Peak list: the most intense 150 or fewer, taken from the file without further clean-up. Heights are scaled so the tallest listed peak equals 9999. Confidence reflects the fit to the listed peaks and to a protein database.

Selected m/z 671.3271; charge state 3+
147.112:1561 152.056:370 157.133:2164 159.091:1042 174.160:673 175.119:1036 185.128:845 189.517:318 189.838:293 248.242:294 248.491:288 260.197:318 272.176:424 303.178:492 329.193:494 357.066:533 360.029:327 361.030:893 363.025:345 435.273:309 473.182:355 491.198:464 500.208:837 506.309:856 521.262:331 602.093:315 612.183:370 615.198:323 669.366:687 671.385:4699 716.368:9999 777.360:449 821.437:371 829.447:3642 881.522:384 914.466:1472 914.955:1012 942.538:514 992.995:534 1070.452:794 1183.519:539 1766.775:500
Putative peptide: MDHC[Carbamidomethyl]APSLSALIGEQVGAR, strong, 90%
Calculated mass: 2010.9615 Da | Error: -1.0 ppm | Bond coverage: 7 of 18 | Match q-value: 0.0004 | Source protein: Nucleolar protein 56 (nol-56, Q21276) | Residues: 295-313 | Species: Caenorhabditis elegans | Precursor neutral mass: 2010.959 Da | Stretches of unproven order: M1-A5, P6-S9, G13-V16, G17-A18
Peaks accounted for: 175.119 (y1+), 303.178 (y3+), 716.368 (y7+), 829.447 (y8+), 942.538 (y9+), 615.198 (b5+), 500.208 (b9++), 1070.452 (b10+), 1183.519 (b11+), 491.198 (b9-H2O++), 157.133 (internal AL-CO), 185.128 (internal AL)

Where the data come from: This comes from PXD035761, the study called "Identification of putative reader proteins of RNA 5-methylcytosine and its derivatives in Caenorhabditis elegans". The sample was obtained from Caenorhabditis elegans. Recorded for this sample: material: whole worm lysate, RNA bait pulldown; time: gravid adult; medium: NGM plates with E. coli HB101. Digest: trypsin. Instrument of acquisition: Q Exactive. Fragment m/z values are singly charged equivalents where a charge could be assigned, and as recorded otherwise.